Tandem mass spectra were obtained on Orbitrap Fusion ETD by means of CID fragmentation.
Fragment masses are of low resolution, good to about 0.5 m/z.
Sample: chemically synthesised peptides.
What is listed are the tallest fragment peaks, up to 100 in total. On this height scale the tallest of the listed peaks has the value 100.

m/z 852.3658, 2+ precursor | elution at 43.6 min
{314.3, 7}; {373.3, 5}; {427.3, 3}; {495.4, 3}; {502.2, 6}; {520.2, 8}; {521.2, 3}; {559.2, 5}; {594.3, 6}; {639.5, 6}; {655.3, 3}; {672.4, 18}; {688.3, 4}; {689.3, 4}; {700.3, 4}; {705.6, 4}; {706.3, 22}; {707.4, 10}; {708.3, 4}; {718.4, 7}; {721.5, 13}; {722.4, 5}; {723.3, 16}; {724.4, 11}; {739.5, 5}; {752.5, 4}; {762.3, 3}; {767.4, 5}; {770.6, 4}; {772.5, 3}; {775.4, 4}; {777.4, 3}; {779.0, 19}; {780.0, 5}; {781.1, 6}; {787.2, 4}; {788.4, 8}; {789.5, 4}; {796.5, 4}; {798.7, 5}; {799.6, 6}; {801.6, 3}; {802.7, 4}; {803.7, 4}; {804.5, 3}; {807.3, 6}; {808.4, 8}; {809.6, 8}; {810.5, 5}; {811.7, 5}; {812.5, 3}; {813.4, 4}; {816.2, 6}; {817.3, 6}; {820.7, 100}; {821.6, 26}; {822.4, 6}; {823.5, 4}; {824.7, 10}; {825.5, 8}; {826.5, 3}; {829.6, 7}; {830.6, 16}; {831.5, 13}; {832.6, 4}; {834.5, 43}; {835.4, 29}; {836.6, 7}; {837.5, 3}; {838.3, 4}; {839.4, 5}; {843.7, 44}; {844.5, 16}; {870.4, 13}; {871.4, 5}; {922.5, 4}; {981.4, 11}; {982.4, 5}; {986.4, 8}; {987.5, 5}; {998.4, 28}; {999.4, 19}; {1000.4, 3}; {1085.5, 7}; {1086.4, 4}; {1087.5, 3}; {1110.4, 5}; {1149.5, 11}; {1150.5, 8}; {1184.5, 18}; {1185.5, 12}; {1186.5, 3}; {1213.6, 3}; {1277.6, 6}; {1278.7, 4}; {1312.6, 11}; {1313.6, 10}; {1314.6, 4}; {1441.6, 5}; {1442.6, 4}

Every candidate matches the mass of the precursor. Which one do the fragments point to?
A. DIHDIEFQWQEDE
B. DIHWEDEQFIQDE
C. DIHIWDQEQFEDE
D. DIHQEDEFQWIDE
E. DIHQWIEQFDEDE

A - DIHDIEFQWQEDE.

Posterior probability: 0.99
Peak identities: 520.2 y4 | 706.3 y5 +W | 834.5 y6 +Q | 981.4 y7 +F | 1110.4 y8 +E | 594.3 b5 | 723.3 b6 +E | 870.4 b7 +F | 998.4 b8 +Q | 1184.5 b9 +W | 1312.6 b10 +Q | 1441.6 b11 +E | 721.5 b11++ | 779.0 b12++ +D | 502.2 y4-H2O | 688.3 y5-H2O | 689.3 y5-NH3 | 816.2 y6-H2O | 843.7 prec-H2O++ | 521.2 y4 isotope | 707.4 y5 isotope | 835.4 y6 isotope | 871.4 b7 isotope | 982.4 y7 isotope | 999.4 b8 isotope | 1185.5 b9 isotope | 1313.6 b10 isotope | 1442.6 b11 isotope